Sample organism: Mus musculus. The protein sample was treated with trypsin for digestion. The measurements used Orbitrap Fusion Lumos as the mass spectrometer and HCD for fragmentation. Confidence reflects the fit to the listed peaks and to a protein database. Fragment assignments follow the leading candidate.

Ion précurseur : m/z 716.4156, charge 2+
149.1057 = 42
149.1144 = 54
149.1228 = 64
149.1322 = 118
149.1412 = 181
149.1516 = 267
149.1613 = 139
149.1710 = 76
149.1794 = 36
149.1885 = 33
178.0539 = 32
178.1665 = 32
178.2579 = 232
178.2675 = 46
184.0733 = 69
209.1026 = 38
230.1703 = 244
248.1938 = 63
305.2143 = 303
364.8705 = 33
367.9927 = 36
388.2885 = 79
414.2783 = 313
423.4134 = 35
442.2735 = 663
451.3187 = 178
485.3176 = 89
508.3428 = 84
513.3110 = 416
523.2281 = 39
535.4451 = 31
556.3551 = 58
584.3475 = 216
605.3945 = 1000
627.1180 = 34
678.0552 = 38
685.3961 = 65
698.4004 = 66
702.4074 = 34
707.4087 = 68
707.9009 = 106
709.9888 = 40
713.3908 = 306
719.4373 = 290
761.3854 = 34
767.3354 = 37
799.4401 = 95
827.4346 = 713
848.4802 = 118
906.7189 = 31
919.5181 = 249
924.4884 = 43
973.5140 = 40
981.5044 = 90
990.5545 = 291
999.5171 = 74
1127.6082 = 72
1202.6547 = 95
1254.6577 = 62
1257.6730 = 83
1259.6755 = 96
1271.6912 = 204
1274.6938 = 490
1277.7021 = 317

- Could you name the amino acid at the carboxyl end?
  Lysine (K)

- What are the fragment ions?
  - 451.3187: y1
- 508.3428: y2
- 605.3945: y3
- 719.4373: y4
- 848.4802: y5
- 919.5181: y6
- 990.5545: y7
- 442.2735: b1
- 513.3110: b2
- 584.3475: b3
- 713.3908: b4
- 827.4346: b5
- 924.4884: b6
- 981.5044: b7
- 702.4074: y4-NH3
- 414.2783: a1
- 485.3176: a2
- 556.3551: a3
- 685.3961: a4
- 799.4401: a5
- 707.4087: precursor-H2O²⁺
- 707.9009: precursor-NH3²⁺
- 305.2143: intact tag

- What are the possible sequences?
  [+304.2071]-HAAENPGK[+304.2071]
Match confidence: very high, 99%

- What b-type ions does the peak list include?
  b1, b2, b3, b4, b5, b6 and b7.

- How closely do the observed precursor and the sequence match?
  Calculation gives m/z 716.4136, hence an error of +2.7 ppm.

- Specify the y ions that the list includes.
  y1, y2, y3, y4, y5, y6 and y7.